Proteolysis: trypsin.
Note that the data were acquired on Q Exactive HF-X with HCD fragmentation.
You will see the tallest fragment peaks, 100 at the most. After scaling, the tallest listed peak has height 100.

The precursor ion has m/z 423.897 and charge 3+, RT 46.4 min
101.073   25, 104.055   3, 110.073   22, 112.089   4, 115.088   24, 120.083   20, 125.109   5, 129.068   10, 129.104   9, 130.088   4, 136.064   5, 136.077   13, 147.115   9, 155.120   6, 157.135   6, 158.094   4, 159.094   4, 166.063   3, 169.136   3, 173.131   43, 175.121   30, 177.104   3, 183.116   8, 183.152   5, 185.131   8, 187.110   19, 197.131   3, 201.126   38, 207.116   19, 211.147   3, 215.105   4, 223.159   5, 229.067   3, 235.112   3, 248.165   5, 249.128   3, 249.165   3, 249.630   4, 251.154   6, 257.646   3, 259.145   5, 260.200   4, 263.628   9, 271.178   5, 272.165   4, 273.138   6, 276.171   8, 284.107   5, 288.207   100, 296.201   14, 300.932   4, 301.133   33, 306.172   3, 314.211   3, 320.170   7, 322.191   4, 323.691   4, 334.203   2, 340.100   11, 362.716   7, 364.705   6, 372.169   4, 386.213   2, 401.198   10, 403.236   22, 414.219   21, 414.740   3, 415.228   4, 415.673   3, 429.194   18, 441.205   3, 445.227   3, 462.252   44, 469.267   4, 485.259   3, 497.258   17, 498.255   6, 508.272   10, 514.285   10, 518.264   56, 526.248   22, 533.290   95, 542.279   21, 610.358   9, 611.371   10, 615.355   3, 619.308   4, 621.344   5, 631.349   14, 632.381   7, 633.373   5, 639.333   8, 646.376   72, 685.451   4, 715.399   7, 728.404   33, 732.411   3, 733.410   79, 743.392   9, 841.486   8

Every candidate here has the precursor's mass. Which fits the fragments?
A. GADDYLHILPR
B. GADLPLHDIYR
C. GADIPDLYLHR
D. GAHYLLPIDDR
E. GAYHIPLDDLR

E, i.e. GAYHIPLDDLR. Counting the matched b and y ions gives 2 for A, 2 for B, 2 for C, 8 for D and 13 for E.

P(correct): 99%
Peak labels: 175.121 -> y1, 288.207 -> y2, 403.236 -> y3, 518.264 -> y4, 631.349 -> y5, 728.404 -> y6, 364.705 -> y6++, 841.486 -> y7, 129.068 -> b2, 429.194 -> b4, 542.279 -> b5, 639.333 -> b6, 320.170 -> b6++, 158.094 -> y1-NH3, 271.178 -> y2-NH3, 386.213 -> y3-NH3, 101.073 -> a2, 401.198 -> a4, 514.285 -> a5, 372.169 -> internal-AYH, 414.219 -> internal-YHI, 441.205 -> internal-PLDD, 485.259 -> internal-AYHI, 110.073 -> Imm-H, 112.089 -> Imm-R-NH3, 136.077 -> Imm-Y
Likely also present: LSIAWTR/2 at m/z 423.75, with 201.126 -> b2, 276.171 -> y2, 314.211 -> b3, 462.252 -> y3, 533.290 -> y4, 646.376 -> y5, 733.410 -> y6